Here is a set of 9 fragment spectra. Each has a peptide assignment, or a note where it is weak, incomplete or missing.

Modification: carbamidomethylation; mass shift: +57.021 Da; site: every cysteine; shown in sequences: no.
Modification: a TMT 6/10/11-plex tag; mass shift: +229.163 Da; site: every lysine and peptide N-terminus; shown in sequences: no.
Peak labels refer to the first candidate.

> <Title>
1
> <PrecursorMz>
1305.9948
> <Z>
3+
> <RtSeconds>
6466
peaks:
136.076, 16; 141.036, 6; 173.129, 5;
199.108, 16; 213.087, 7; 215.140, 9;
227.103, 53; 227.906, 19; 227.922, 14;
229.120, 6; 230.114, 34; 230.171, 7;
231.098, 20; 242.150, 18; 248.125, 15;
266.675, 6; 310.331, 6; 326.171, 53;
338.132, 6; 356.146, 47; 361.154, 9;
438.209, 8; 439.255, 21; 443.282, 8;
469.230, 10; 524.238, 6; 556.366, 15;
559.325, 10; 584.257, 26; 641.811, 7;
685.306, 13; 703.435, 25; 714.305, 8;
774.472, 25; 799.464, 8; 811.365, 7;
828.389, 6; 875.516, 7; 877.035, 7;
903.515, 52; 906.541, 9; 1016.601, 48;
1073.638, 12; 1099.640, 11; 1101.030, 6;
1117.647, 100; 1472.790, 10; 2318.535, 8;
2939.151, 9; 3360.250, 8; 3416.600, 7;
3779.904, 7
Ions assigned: 136.076 (imm(Y)), 199.108 (int TP), 215.140 (int LT), 227.103 (int PE), 229.120 (int ID), 230.114 (y2-H2O), 230.171 (intact tag), 231.098 (y2-NH3), 242.150 (int LQ), 248.125 (y2), 326.171 (int PEV), 356.146 (int PEE), 361.154 (int CSL), 439.255 (int PEVL), 443.282 (b2), 469.230 (int PEEI), 556.366 (b3), 584.257 (int PEEID), 703.435 (b4), 774.472 (b5), 799.464 (y7), 875.516 (a6), 903.515 (b6), 1016.601 (b7), 1099.640 (b8-H2O), 1117.647 (b8), 1472.790 (b11)
Candidate peptides:
  VNLFAELTPEEIDELGYTLYCSLSEPEVLLQT selected as M+1 (90%)
Monoisotopic mass: 3913.9638 Da | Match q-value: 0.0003

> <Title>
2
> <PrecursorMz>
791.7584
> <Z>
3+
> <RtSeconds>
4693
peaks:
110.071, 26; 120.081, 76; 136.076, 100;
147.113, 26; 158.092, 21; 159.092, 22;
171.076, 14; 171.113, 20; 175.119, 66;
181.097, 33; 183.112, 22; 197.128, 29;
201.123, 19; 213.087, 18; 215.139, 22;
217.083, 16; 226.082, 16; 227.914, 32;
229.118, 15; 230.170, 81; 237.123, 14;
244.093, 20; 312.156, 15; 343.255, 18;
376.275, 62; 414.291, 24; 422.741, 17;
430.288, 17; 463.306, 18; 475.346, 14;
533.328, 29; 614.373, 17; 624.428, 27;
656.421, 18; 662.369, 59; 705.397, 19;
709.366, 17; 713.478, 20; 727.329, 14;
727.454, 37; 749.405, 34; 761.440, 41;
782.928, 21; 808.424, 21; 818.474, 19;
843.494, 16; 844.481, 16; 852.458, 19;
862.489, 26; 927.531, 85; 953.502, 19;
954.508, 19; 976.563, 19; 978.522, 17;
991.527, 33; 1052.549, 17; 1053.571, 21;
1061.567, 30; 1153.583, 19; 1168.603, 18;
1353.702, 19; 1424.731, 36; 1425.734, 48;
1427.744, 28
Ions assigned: 120.081 (imm(F)), 136.076 (imm(Y)), 158.092 (y1-NH3), 175.119 (y1), 230.170 (intact tag), 533.328 (b3), 662.369 (b4), 761.440 (b5), 844.481 (b6-H2O), 852.458 (y7), 862.489 (b6), 953.502 (y8), 954.508 (y8+i), 991.527 (b7)
Candidate peptides:
  GFVEVTELTDVTYTSNLVR selected as M+1 (90%)
Monoisotopic mass: 2371.2474 Da | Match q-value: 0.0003

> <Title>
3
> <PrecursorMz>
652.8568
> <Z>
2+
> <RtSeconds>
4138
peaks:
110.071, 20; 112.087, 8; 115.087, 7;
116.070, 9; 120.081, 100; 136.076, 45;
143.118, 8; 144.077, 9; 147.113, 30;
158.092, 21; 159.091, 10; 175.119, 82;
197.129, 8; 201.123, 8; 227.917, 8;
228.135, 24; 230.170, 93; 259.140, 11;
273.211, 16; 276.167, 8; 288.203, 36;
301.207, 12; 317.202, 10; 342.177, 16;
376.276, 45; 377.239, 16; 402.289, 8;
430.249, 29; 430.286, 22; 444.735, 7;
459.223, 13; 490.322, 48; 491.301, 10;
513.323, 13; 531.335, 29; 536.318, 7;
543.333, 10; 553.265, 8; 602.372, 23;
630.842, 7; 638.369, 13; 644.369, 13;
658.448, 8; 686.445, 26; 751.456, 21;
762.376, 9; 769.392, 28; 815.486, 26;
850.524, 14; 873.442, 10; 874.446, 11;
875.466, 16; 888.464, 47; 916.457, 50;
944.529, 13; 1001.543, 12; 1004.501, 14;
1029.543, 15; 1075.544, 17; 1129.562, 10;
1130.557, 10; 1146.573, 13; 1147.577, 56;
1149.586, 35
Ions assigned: 112.087 (imm(R-NH3)), 120.081 (imm(F)), 158.092 (y1-NH3), 175.119 (y1), 230.170 (intact tag), 259.140 (y2-NH3), 273.211 (a1), 276.167 (y2), 301.207 (b1), 430.249 (b2), 536.318 (y4), 543.333 (b3), 762.376 (y6), 769.392 (b5), 875.466 (y7), 888.464 (a6), 916.457 (b6), 1001.543 (a7), 1004.501 (y8), 1029.543 (b7)
Candidate peptides:
  AELN[-17.0265]EFLTR (75%)
  something else (25%)

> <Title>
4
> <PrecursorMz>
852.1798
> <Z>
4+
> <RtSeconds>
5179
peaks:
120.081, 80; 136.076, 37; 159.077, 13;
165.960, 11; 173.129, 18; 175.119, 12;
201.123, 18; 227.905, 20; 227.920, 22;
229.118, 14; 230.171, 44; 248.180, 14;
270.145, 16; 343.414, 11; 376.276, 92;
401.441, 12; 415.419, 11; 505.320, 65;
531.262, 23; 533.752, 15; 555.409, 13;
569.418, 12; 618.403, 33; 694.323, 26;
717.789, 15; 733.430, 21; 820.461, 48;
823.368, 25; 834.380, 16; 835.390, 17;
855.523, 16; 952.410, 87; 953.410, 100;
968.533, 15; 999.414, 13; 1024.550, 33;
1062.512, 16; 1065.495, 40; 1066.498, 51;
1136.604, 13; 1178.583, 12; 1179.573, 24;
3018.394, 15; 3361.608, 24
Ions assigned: 120.081 (imm(F)), 136.076 (imm(Y)), 173.129 (int SI-CO), 201.123 (int SI), 229.118 (int LD), 230.171 (intact tag), 376.276 (y1), 505.320 (y2), 531.262 (b3), 618.403 (y3), 694.323 (b4), 733.430 (y4), 820.461 (y5), 823.368 (b5), 952.410 (b6), 953.410 (b6+i), 1024.550 (y7), 1065.495 (b7), 1066.498 (b7+i), 1178.583 (b8)
Candidate peptides:
  DGEYEELLNSSSISSLLDAQGFSDLEK selected as M+1 (85%)
  something else (15%)
Monoisotopic mass: 3403.6924 Da | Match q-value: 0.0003

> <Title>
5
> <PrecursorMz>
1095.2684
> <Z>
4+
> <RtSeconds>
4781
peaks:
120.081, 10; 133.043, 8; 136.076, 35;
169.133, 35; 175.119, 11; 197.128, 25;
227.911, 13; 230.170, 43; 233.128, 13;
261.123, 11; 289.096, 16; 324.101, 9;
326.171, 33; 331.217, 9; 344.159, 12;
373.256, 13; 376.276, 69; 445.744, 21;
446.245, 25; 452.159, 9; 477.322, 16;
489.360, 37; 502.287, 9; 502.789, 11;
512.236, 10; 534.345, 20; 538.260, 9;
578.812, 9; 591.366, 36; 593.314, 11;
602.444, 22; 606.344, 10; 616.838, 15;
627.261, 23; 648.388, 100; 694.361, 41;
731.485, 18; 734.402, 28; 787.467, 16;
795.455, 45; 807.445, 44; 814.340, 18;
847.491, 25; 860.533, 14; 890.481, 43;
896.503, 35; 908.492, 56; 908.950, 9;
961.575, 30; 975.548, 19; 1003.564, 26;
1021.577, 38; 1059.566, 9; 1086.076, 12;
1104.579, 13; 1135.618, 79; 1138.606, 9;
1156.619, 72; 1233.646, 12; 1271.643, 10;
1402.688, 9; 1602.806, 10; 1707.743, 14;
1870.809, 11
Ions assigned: 120.081 (imm(F)), 133.043 (imm(C(cam))), 136.076 (imm(Y)), 169.133 (int PV-CO), 197.128 (int PV), 230.170 (intact tag), 233.128 (int PY-CO), 261.123 (int PY), 289.096 (int CQ), 324.101 (int YC), 326.171 (int PVE), 331.217 (b1), 376.276 (y1), 446.245 (b2), 452.159 (int YCQ), 477.322 (y2), 512.236 (int PVEAD), 534.345 (y3), 578.812 (y9²⁺), 591.366 (y4), 593.314 (b3), 627.261 (int PVEADD), 648.388 (y5), 694.361 (b4), 795.455 (y6), 807.445 (b5), 890.481 (b6-H2O), 896.503 (y7), 908.492 (b6), 1003.564 (b7-H2O), 1021.577 (b7), 1059.566 (y8), 1135.618 (b8), 1138.606 (y9-H2O), 1156.619 (y9), 1271.643 (y10)
Candidate peptides:
  TDFTLTINPVEADDVATYYCQQSN[+0.9840]EDPYTFGGGTK selected as M+1 (45%)
  TDFTLTINPVEADDVATYYCQQSNEDPYTFGGGTK selected as M+2 (15%)
  TDFTLTINPVEADDVATYYCQQ[+0.9840]SNEDPYTFGGGTK selected as M+1 (15%)
  TDFTLTINPVEADDVATYYCQ[+0.9840]QSNEDPYTFGGGTK selected as M+1 (15%)
The 1 Da shift has two readings: isotope or deamidation.

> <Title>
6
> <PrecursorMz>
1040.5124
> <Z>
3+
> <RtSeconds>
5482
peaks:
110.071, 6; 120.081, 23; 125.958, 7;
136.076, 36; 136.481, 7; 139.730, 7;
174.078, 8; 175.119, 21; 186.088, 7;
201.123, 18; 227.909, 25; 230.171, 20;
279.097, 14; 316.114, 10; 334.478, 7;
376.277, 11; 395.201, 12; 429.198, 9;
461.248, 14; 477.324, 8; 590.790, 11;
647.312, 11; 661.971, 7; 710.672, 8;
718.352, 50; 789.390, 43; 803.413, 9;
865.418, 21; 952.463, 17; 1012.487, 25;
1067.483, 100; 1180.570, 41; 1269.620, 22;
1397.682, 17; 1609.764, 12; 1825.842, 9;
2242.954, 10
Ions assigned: 120.081 (imm(F)), 136.076 (imm(Y)), 175.119 (y1), 186.088 (int QG), 201.123 (int TV), 230.171 (intact tag), 279.097 (int YD), 316.114 (int AED), 429.198 (int IAED), 461.248 (y4), 647.312 (y6), 718.352 (b6), 789.390 (b7), 865.418 (y8), 952.463 (b8), 1012.487 (y9), 1067.483 (b9), 1180.570 (b10), 1269.620 (y12), 1397.682 (y13)
Candidate peptides:
  TGGSGEAYDIIAEDIQGTVFFAGEATNR selected as M+1 (90%)
Monoisotopic mass: 3117.5094 Da | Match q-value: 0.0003

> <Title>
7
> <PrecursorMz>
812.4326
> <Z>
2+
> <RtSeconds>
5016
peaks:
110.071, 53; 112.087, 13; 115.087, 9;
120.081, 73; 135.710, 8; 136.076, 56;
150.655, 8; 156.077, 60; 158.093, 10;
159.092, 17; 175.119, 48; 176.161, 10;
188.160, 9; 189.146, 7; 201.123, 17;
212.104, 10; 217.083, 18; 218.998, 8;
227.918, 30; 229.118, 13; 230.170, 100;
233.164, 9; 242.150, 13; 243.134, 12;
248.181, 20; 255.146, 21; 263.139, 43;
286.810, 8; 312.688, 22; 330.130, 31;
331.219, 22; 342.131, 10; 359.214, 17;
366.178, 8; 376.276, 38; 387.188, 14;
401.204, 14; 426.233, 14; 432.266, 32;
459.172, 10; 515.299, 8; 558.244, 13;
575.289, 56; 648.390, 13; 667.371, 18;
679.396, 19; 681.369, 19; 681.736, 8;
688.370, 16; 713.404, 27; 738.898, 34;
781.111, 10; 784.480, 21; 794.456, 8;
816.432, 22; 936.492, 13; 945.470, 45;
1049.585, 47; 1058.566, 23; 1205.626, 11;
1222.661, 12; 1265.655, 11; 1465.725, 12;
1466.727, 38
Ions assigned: 112.087 (imm(R-NH3)), 120.081 (imm(F)), 230.170 (intact tag), 263.139 (y2), 331.219 (a1), 359.214 (b1), 432.266 (a2), 575.289 (b3), 679.396 (y5), 681.369 (b9²⁺), 688.370 (b4), 816.432 (b5), 936.492 (y7), 945.470 (b6), 1049.585 (y8), 1058.566 (b7), 1205.626 (b8), 1265.655 (y10)
Candidate peptides:
  ETDLQELFRPF (99%)
Monoisotopic mass: 1622.8507 Da | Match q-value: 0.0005

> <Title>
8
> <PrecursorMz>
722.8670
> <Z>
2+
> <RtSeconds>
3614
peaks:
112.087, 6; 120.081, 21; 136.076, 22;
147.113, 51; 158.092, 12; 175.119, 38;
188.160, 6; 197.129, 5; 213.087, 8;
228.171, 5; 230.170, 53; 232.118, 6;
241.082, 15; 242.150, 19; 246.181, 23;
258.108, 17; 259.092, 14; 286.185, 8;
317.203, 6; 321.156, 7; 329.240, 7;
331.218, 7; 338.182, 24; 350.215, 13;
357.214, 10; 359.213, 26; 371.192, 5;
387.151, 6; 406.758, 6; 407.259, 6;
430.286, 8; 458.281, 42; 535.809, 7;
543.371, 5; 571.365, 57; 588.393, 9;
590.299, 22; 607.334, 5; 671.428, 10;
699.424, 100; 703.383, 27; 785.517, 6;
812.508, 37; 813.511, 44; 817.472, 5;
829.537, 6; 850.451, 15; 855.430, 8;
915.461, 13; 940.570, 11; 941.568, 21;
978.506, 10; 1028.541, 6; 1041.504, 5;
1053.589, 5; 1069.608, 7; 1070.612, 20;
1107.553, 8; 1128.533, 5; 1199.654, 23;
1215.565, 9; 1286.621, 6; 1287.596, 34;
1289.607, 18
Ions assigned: 112.087 (imm(R-NH3)), 120.081 (imm(F)), 136.076 (imm(Y)), 158.092 (y1-NH3), 175.119 (y1), 230.170 (intact tag), 317.203 (b1), 321.156 (y2-NH3), 338.182 (y2), 590.299 (b4), 703.383 (b5), 850.451 (b6), 855.430 (y6), 978.506 (b7), 1041.504 (y8), 1107.553 (b8), 1128.533 (y9)
Candidate peptides:
  SSGELFQEYR (99%)
Monoisotopic mass: 1443.7197 Da | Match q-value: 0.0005

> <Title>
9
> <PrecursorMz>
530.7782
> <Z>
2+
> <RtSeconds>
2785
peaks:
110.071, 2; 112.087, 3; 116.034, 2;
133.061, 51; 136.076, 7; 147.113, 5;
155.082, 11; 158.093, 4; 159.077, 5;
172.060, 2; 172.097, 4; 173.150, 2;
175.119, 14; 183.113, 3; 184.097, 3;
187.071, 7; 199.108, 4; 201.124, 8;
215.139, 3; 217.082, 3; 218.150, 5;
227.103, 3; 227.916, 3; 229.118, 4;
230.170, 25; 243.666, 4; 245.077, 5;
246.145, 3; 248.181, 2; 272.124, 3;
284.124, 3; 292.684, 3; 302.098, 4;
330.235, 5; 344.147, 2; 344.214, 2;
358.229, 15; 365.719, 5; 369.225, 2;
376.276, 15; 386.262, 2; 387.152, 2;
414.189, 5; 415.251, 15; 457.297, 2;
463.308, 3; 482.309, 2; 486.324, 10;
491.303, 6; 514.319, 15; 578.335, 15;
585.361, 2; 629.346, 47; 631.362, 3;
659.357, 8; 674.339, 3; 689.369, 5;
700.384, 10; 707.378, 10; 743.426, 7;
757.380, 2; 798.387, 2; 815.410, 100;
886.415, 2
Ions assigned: 116.034 (y1-NH3), 133.061 (y1), 159.077 (int DA-CO), 187.071 (int DA), 229.118 (y2-NH3), 230.170 (intact tag), 246.145 (y2), 272.124 (int GVD), 302.098 (int DAD), 330.235 (a1), 344.147 (y3-NH3), 358.229 (b1), 415.251 (b2), 486.324 (a3), 514.319 (b3), 629.346 (b4), 700.384 (b5), 798.387 (b6-NH3), 815.410 (b6)
Candidate peptides:
  QGVDADIN (99%)
Monoisotopic mass: 1059.5399 Da | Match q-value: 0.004

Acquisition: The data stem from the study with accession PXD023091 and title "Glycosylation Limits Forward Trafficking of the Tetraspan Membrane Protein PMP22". Sample source (organism): Homo sapiens. Conditions of this sample: strain: HEK293; material: cell lysate; treatment: anti-myc co-immunoprecipitation (PMP22 bait); extract: anti-myc immunoprecipitate; method: TMT 6-plex, MudPIT LC-MS/MS. Proteins were subjected to digestion with trypsin. The method of fragmentation was HCD.